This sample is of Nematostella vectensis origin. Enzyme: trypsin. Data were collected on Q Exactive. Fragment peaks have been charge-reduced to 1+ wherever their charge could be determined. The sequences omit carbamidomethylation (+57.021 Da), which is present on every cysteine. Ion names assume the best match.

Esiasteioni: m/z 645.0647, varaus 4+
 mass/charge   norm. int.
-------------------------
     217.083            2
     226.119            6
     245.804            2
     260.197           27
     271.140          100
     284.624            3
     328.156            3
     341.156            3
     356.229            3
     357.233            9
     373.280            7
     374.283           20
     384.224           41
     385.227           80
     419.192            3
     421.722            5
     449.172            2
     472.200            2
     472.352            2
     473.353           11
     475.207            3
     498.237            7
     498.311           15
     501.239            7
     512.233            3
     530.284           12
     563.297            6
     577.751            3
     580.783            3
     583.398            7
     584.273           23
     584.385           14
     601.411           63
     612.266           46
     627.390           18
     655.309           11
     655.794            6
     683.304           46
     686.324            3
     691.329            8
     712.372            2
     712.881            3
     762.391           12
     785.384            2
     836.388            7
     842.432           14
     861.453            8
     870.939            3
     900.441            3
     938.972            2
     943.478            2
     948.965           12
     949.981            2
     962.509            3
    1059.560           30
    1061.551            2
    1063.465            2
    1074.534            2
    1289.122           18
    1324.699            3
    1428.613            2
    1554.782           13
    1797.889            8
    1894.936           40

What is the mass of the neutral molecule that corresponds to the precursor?
M = (m/z − 1.00728) × 4 = 2576.230 Da.

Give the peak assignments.
mz,ion
563.297,y5
762.391,y7
861.453,y8
962.509,y9
1059.560,y10
530.284,y10^2
712.372,y14^2
1554.782,y15
870.939,y16^2
1797.889,y17
1894.936,y18
475.207,b4
612.266,b5
683.304,b6
419.192,b8^2
512.233,b9^2
577.751,b10^2
655.794,b12^2
938.972,y18-18^2
584.273,a5
655.309,a6
1289.122,prec^2
226.119,int APG
472.200,int PGWM
712.881,y14^2 13C

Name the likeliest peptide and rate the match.
RCGTHAPGWMVGAHPTVAQGMVTR (confidence 99%)

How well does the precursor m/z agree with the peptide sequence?
Expected m/z 645.0651; deviation -0.6 ppm.

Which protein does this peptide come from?
UMOD/GP2/OIT3-like D8C domain-containing protein (NEMVEDRAFT_v1g239786, A7RPI5), residues 100 to 123; the same sequence is also encoded elsewhere (other genes: 2).

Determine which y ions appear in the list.
y5, y7, y8, y9, y10, y14, y15, y16, y17 and y18.